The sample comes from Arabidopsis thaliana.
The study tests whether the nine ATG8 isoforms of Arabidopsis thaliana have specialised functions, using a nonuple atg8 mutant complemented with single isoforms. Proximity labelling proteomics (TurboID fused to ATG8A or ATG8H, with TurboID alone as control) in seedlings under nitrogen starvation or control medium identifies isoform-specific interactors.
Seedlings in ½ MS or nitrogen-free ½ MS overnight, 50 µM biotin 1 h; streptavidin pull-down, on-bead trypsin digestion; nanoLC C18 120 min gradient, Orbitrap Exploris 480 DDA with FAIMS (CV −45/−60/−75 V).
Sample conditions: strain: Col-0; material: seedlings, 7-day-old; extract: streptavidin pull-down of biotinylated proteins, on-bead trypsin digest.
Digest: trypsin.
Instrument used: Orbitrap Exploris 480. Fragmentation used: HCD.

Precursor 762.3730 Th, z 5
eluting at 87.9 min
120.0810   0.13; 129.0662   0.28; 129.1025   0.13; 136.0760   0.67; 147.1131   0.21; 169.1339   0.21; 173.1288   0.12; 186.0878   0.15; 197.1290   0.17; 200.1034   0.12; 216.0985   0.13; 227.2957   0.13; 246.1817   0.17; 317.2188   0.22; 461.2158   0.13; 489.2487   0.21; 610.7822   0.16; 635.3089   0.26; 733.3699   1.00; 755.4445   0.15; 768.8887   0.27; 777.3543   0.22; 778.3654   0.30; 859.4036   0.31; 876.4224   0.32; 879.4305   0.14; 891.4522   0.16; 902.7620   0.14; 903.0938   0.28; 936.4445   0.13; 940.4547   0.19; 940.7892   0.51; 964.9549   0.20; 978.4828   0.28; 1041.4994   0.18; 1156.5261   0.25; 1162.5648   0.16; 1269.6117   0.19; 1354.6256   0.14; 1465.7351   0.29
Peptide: GAANFTSQVIIMNHPGQIGN[+0.9840]GYAPVLDC[+45.9877]HTSHIAVK (good)
PTMs: deamidation on N20 and methylthio (MMTS) blocking on C28; Calculated mass: 3806.8331 Da; Explained intensity: 85%; Bonds covered: 19 of 35; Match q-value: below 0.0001; Precursor neutral mass: 3806.829 Da; Order not fixed by the main ion series: G1-A2, N4-F5, T6-Q8, M12-H14, P15-I18, N20-Y22, P24-V25, C28-H29, T30-I33
Peak annotations:
120.0810   0.13 F immonium; 129.0662   0.28 b2; 129.1025   0.13 y1-H2O; 136.0760   0.67 Y immonium; 147.1131   0.21 y1; 169.1339   0.21 int. PV-CO; 173.1288   0.12 unknown; 186.0878   0.15 int. AN; 197.1290   0.17 int. PV; 200.1034   0.12 b3; 216.0985   0.13 int. SQ; 227.2957   0.13 unknown; 246.1817   0.17 y2; 317.2188   0.22 y3; 461.2158   0.13 b5; 489.2487   0.21 y13³⁺; 610.7822   0.16 unknown; 635.3089   0.26 y11²⁺; 733.3699   1.00 y13²⁺; 755.4445   0.15 y7; 768.8887   0.27 y14²⁺; 777.3543   0.22 b8; 778.3654   0.30 unknown; 859.4036   0.31 b9-NH3; 876.4224   0.32 b9; 879.4305   0.14 unknown; 891.4522   0.16 unknown; 902.7620   0.14 y25³⁺; 903.0938   0.28 y25³⁺ 13C; 936.4445   0.13 y17²⁺; 940.4547   0.19 y26³⁺; 940.7892   0.51 y26³⁺ 13C; 964.9549   0.20 y18²⁺; 978.4828   0.28 unknown; 1041.4994   0.18 y9; 1156.5261   0.25 y10; 1162.5648   0.16 y22²⁺; 1269.6117   0.19 y11; 1354.6256   0.14 unknown; 1465.7351   0.29 y13